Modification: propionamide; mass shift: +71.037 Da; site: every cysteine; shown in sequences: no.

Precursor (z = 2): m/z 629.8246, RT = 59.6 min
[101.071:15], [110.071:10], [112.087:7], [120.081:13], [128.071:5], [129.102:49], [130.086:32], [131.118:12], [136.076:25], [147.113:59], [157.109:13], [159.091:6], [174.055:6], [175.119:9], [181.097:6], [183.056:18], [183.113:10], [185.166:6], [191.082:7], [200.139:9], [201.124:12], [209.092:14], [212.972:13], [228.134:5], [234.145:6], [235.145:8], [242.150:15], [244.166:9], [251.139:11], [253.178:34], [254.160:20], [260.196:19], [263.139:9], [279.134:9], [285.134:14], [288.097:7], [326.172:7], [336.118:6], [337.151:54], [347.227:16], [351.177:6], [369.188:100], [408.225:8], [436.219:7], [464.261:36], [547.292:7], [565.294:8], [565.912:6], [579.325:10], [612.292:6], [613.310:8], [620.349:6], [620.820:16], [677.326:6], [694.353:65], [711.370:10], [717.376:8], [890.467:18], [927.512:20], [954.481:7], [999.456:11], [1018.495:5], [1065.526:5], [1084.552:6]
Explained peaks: y1 at 147.113; y2 at 260.196; y3 at 347.227; y4 at 565.294; y7 at 890.467; b2 at 254.160; b3 at 369.188; b5 at 579.325; b6 at 694.353; b8 at 999.456; y1-H2O at 129.102; y1-NH3 at 130.086; y4-H2O at 547.292; b3-H2O at 351.177; b6-NH3 at 677.326; precursor-H2O^2+ at 620.820; SL-H2O internal at 183.113; SL internal at 201.124; DPI internal at 326.172; Imm-R-NH3 at 112.087; Imm-W at 159.091
Call: RPDPIDW(diox)SLK
Estimated confidence: good, 90%
Lower-ranked matches: nothing close
Chemical formula: C56H87N15O18; Theoretical neutral mass: 1257.6354 Da; Error: -0.6 ppm; Backbone bonds with an ion: 7 of 9; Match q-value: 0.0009; Residues the ladder does not order: R1-P2, P4-I5

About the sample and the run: Biological source: Bos taurus. The sample: strain: German Holstein; material: kidney cortex and medulla; medium: total mixed ration, 15% crude protein. Digestion protease: trypsin. Instrument | Q Exactive HF.